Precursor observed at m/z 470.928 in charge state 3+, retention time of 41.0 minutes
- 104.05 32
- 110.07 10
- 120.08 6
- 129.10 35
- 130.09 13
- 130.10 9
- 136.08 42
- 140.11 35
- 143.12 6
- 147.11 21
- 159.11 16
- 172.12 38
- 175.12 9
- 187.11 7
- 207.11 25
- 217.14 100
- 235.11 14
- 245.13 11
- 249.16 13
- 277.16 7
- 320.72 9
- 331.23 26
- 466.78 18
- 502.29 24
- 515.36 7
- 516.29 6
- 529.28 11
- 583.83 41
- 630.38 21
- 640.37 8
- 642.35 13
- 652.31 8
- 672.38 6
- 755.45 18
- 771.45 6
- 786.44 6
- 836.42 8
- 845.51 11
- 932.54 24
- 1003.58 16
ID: MIYASSKDAIK[+56.0262]K, 90%
Elemental formula: C63H107N15O19S; Calculated mass: 1409.7588 Da; Backbone bonds with an ion: 9 of 11; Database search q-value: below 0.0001
Interpreted peaks:
  147.11 y1
  331.23 y2
  515.36 y4
  630.38 y5
  845.51 y7
  932.54 y8
  466.78 y8++
  1003.58 y9
  502.29 y9++
  583.83 y10++
  640.37 y11++
  245.13 b2
  129.10 y1-H2O
  130.09 y1-NH3
  217.14 a2
  207.11 internal YA-CO
  235.11 internal YA
  249.16 internal IY-CO
  277.16 internal IY
  104.05 imm(M)
  136.08 imm(Y)

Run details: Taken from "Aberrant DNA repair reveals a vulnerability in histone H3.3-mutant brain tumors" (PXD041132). Sample source (organism): Homo sapiens. The sample: strain: U2OS; material: cells (histone gel bands from total extract). Enzyme used for proteolysis: trypsin. The spectra come from Q Exactive HF, and fragmentation was by HCD.